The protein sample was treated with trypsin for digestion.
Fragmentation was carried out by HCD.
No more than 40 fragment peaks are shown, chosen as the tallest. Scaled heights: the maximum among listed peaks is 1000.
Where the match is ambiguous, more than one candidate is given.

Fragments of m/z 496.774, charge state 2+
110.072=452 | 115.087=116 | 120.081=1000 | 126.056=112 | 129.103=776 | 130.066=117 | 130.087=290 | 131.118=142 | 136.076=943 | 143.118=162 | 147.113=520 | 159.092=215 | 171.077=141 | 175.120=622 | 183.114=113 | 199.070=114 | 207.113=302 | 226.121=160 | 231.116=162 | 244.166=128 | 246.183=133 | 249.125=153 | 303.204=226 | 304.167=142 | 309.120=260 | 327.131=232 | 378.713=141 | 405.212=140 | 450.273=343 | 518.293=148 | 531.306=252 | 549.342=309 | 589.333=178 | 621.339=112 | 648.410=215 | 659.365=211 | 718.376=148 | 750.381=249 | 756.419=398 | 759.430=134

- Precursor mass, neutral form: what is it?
  The m/z less the proton mass (1.00728), all multiplied by 2, is 991.533 Da.

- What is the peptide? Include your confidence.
  ESQVVFGVK (confidence 99%)

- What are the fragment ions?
  120.08 Imm-F; 129.10 y1-H2O; 130.09 y1-NH3; 147.11 y1; 199.07 b2-H2O; 246.18 y2; 303.20 y3; 304.17 internal VFG; 327.13 b3-H2O; 450.27 y4; 549.34 y5; 648.41 y6